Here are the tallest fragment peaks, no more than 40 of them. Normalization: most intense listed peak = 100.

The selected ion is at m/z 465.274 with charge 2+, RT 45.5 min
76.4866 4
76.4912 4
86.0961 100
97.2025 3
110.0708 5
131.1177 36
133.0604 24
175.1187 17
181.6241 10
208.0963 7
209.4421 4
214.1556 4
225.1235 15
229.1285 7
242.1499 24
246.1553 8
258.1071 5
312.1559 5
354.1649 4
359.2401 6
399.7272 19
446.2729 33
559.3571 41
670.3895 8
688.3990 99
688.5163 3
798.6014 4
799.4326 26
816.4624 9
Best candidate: LQELSIAR - 0.99
Mods: none | Monoisotopic mass: 928.5342 Da | Share of listed intensity explained: 79% | Bond coverage: 7 of 7 | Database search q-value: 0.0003 | Neutral mass: 928.533 Da | Stretches of unproven order: none
Identified fragments: Imm-L/I = 86.0961; y1 = 175.1187; a2 = 214.1556; b2-NH3 = 225.1235; y2-NH3 = 229.1285; b2 = 242.1499; y2 = 246.1553; int. QE = 258.1071; b3-NH3 = 354.1649; y3 = 359.2401; y7-H2O^2 = 399.7272; y4 = 446.2729; y5 = 559.3571; y6-H2O = 670.3895; y6 = 688.3990; y7-NH3 = 799.4326; y7 = 816.4624

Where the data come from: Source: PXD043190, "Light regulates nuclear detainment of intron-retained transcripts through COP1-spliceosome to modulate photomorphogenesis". Taxon: Arabidopsis thaliana. The sample: genotype: DCS3 overexpression (HA tag); treatment: immunoprecipitation bait DCS3 (HA tag). Digestion: trypsin. Mass spectrometer Orbitrap Fusion, fragmentation HCD.